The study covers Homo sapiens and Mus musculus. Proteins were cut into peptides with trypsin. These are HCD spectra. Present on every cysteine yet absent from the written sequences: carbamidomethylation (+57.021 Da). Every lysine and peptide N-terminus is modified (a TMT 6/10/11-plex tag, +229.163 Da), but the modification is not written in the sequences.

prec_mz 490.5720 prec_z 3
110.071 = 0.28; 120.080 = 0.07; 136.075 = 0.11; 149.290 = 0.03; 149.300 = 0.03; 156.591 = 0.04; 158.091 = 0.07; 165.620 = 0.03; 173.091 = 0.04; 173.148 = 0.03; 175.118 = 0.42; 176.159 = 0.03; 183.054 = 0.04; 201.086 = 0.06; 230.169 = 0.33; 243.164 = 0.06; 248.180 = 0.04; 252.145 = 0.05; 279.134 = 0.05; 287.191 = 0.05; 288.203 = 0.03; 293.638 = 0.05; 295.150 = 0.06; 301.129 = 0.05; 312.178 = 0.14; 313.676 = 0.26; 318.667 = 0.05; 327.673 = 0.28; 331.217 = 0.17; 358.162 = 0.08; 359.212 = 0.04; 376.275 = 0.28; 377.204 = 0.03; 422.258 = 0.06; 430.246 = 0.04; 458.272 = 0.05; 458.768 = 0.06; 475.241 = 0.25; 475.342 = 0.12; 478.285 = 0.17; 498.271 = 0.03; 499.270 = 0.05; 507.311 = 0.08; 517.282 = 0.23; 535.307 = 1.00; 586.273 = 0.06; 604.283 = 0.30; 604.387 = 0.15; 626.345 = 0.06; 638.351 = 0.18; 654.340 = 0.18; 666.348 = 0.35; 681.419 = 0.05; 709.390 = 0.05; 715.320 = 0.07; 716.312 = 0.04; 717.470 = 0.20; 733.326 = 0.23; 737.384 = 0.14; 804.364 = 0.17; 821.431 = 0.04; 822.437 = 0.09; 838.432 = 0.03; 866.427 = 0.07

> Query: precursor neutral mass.
Mass (neutral) 1468.694 Da, computed as (m/z − 1.00728) × 3.

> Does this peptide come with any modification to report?
No modifications to list.

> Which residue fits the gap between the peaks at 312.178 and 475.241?
Spacing 163.063 -> tyrosine (Y), residue mass 163.063.

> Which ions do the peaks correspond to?
y1 175.118, y2 312.178, y2++ 156.591, y3 475.241, y4 604.283, y5 733.326, y6 804.364, b1 331.217, b2 478.285, b3 535.307, b4 666.348, b5 737.384, b6 866.427, y1-NH3 158.091, y2-NH3 295.150, y4-H2O 586.273, y4-H2O++ 293.638, y5-H2O 715.320, y5-H2O++ 358.162, a3 507.311, a4 638.351, a5 709.390, a6 838.432, internal AE-CO 173.091, internal AE 201.086, internal YH 301.129, immonium H 110.071, immonium F 120.080, immonium Y 136.075, cleaved tag 230.169

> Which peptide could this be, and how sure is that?
TFGMAEEYHR (prob. 99%)

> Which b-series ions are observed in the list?
b1, b2, b3, b4, b5 and b6.